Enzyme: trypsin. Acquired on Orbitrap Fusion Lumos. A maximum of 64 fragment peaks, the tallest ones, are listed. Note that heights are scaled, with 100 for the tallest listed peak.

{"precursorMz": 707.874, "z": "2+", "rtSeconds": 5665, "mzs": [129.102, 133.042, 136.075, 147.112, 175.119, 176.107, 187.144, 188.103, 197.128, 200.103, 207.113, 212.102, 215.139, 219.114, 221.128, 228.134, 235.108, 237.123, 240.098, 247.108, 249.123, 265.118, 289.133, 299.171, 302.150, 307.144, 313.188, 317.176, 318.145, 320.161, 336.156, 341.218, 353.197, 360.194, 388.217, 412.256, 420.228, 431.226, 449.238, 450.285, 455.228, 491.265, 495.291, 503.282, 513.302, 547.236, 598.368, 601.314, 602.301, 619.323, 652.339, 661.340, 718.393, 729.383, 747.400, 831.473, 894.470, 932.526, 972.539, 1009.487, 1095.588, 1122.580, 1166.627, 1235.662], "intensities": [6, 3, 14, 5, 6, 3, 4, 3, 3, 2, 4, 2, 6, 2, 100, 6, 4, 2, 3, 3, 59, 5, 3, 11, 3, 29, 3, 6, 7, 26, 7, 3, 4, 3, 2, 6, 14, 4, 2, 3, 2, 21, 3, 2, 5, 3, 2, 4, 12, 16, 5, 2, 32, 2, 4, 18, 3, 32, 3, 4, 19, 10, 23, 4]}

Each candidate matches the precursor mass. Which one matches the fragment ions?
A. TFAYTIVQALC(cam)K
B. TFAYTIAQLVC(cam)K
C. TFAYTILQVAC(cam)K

TFAYTIVQALC(cam)K, option A. The matched b and y ions number 12 for A, 9 for B and 9 for C.

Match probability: 99%
Peak assignments:
y1-H2O: 129.102
imm(C(cam)): 133.042
imm(Y): 136.075
y1: 147.112
TI-CO internal: 187.144
TI-H2O internal: 197.128
QA internal: 200.103
AY-CO internal: 207.113
TI internal: 215.139
FA internal: 219.114
a2: 221.128
VQ internal: 228.134
AY internal: 235.108
YT-CO internal: 237.123
YT-H2O internal: 247.108
b2: 249.123
YT internal: 265.118
y2-H2O: 289.133
VQA internal: 299.171
b3-H2O: 302.150
y2: 307.144
QAL internal: 313.188
AYT-H2O internal: 318.145
b3: 320.161
AYT internal: 336.156
IVQ internal: 341.218
IVQA internal: 412.256
y3: 420.228
AYTI internal: 449.238
y4: 491.265
y5-NH3: 602.301
y5: 619.323
y6: 718.393
y7: 831.473
y8: 932.526
y9: 1095.588
y10: 1166.627